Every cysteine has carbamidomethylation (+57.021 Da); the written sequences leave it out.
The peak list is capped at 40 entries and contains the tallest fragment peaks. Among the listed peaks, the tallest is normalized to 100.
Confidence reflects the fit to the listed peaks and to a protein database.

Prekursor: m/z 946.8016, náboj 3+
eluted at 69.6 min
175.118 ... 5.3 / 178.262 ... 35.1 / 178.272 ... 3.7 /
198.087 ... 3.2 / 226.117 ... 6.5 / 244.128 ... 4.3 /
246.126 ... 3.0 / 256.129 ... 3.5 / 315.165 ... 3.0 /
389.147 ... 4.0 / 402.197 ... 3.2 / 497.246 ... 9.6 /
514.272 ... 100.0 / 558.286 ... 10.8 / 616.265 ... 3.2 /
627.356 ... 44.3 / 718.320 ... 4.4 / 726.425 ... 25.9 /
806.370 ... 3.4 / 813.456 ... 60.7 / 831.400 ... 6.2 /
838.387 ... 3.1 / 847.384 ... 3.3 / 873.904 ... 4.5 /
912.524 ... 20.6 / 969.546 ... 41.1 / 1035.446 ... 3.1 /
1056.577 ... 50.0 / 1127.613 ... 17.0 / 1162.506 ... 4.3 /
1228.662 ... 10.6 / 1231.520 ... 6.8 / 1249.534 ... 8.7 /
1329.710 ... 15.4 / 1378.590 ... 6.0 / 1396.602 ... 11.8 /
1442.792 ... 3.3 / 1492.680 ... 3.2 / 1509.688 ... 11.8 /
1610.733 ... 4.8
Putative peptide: DKASGVCIDSESFLTTASGVSVLPQNR
Estimated confidence: near certain
PTMs: only the fixed ones; Molecular formula: C119H196N34O44S; Theoretical neutral mass: 2837.3865 Da; Explained intensity: 88%; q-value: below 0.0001; Precursor neutral mass: 2837.383 Da; Order not shown by the fragments: D1-K2, G5-V6, D9-E11, P24-N26
Marked peaks: y1 = 175.12, b2-H2O = 226.12, b2 = 244.13, b3 = 315.17, internal-CID = 389.15, b4 = 402.20, y4-NH3 = 497.25, y4 = 514.27, b6 = 558.29, b12-H2O++ = 616.27, y5 = 627.36, b7 = 718.32, y6 = 726.43, y7 = 813.46, b8 = 831.40, b16-H2O++ = 847.38, y8 = 912.52, y9 = 969.55, y10 = 1056.58, y11 = 1127.61, b11 = 1162.51, y12 = 1228.66, b12-H2O = 1231.52, b12 = 1249.53, y13 = 1329.71, b13-H2O = 1378.59, b13 = 1396.60, y14 = 1442.79, b14 = 1509.69, b15 = 1610.73

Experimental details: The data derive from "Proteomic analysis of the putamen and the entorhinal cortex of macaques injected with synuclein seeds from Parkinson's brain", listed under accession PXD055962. Digest: trypsin. Instrument: Orbitrap Fusion Lumos; fragmentation: HCD.